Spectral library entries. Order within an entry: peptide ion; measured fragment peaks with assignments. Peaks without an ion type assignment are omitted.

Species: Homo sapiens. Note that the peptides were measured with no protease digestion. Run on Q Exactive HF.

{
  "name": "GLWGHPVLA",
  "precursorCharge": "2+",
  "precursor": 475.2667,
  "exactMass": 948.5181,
  "peaks": [[72.0816, 73, "imm. V"], [86.0971, 100, "imm. L/I"], [90.0556, 8, "y1"], [110.0718, 9, "imm. H"], [143.1182, 49, "a2"], [159.0920, 25, "imm. W"], [171.1131, 9, "b2"], [203.1394, 11, "y2"], [310.2130, 5, "PVL internal"], [381.1674, 17, "WGH internal"], [399.2604, 9, "y4"], [551.2719, 5, "b5"], [593.3423, 4, "y6"], [747.3929, 4, "b7"], [779.4197, 7, "y7"]]
}
Certainty: 95%

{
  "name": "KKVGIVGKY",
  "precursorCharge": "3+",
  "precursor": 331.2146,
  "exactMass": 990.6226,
  "peaks": [[72.0815, 58, "imm. V"], [84.0814, 91, "imm. K-17"], [86.0971, 53, "imm. L/I"], [129.1026, 100, "b2(2+)"], [136.0760, 41, "imm. Y"], [182.0819, 11, "y1"], [257.1971, 6, "b2"], [285.1924, 13, "KVG internal"], [310.1765, 16, "y2"], [339.2401, 6, "b3-17"], [367.1978, 85, "y3"], [398.2753, 11, "KVGI internal"], [466.2662, 82, "y4"], [498.3767, 35, "a5"], [509.3446, 12, "b5-17"], [526.3707, 9, "b5"]]
}
Certainty: 99%

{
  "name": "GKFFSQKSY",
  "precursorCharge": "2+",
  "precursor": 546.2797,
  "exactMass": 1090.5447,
  "peaks": [[84.0451, 17, "imm. Q-17"], [84.0816, 61, "imm. K-17"], [101.0717, 18, "imm. Q"], [120.0810, 49, "imm. F"], [136.0760, 100, "imm. Y"], [169.0975, 16, "b2-17"], [182.0820, 44, "y1"], [186.1242, 99, "b2"], [269.1141, 38, "y2"], [315.1823, 25, "b3-18"], [333.1928, 44, "b3"], [397.2101, 29, "y3"], [431.2259, 11, "SQKS internal"], [612.3011, 33, "y5"], [759.3658, 32, "y6"], [906.4371, 43, "y7"]]
}
Certainty: 99%

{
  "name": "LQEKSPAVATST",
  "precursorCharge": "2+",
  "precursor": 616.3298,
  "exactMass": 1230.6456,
  "peaks": [[86.0971, 100, "imm. L/I"], [120.0660, 14, "y1"], [185.0925, 9, "SP internal"], [189.0873, 42, "y2-18"], [207.0977, 26, "y2"], [225.1232, 9, "b2-17"], [242.1503, 26, "b2"], [371.1922, 12, "b3"], [460.2408, 13, "y5-18"], [499.2885, 7, "b4"], [513.2843, 9, "b10(2+)"], [586.3192, 10, "b5"], [683.3693, 9, "b6"], [754.4125, 36, "b7"], [853.4819, 76, "b8"], [924.5157, 66, "b9"], [990.5145, 8, "y10"], [1007.5549, 25, "b10-18"], [1025.5599, 32, "b10"], [1094.5813, 26, "b11-18"]]
}
Certainty: 99%

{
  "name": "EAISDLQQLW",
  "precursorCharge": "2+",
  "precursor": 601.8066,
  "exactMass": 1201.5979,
  "peaks": [[84.0450, 16, "imm. E-18"], [86.0971, 100, "imm. L/I"], [101.0714, 14, "imm. Q"], [159.0920, 25, "imm. W"], [173.0923, 5, "a2"], [201.0872, 12, "b2"], [205.0975, 75, "y1"], [296.1607, 12, "b3-18"], [314.1718, 3, "b3"], [316.1511, 9, "ISD internal"], [318.1817, 28, "y2"], [370.2081, 10, "LQQ internal"], [444.2105, 10, "SDLQ internal"], [498.2202, 18, "b5-18"], [516.2296, 18, "b5"], [611.3049, 7, "b6-18"], [629.3139, 13, "b6"], [757.3748, 13, "b7"], [867.4189, 5, "b8-18"], [885.4302, 14, "b8"]]
}
Certainty: 99%